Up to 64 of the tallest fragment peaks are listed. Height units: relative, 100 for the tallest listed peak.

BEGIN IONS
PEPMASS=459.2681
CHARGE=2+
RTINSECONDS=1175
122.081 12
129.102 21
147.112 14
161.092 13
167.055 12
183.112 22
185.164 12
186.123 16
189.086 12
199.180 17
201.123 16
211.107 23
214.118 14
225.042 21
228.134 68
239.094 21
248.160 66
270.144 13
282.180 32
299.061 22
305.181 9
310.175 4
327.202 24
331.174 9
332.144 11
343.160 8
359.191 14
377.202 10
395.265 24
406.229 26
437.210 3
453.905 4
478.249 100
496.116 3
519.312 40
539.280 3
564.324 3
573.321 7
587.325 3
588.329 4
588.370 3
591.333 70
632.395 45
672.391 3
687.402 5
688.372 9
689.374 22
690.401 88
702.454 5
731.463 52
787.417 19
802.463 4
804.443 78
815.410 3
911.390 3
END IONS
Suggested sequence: INVITETK
Match confidence: 0.99
Could also be: nothing close
PTMs: none; Formula: C40H72N10O14; Theoretical neutral mass: 916.5229 Da; Precursor mass error: -1.4 ppm; Intensity explained: 56%; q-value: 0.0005; Source protein: RING Zn-finger domain-containing protein (SS50377_16724, V6LHB9); Protein positions: 603-610; Neutral mass: 916.522 Da
Fragment assignments:
- y4, 478.249
- y6, 690.401
- y7, 804.443
- y5, 591.333
- b2, 228.134
- y2, 248.160
- b3, 327.202
- b2-NH3, 211.107
- y1-H2O, 129.102
- y7-NH3, 787.417
- NV-CO internal, 186.123
- y3-H2O, 359.191
- y1, 147.112
- NV internal, 214.118
- TET internal, 332.144
- y3, 377.202
- y5-H2O, 573.321
- b3-NH3, 310.175
- y6-H2O, 672.391

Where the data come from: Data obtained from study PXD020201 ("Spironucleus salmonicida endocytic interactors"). Sample species: Spironucleus salmonicida. Native anti-HA co-immunoprecipitation from wild-type and HA-CHC transgenic S. salmonicida trophozoites without cross-linking; SDS-PAGE, Instant blue staining, in-gel trypsin digestion; label-free LC-MS/MS on Orbitrap Fusion Lumos; Scaffold spectral-count filtering. Sample conditions: extract: native anti-HA co-immunoprecipitation eluate. The protease here was trypsin. The instrument used was Orbitrap Fusion Lumos.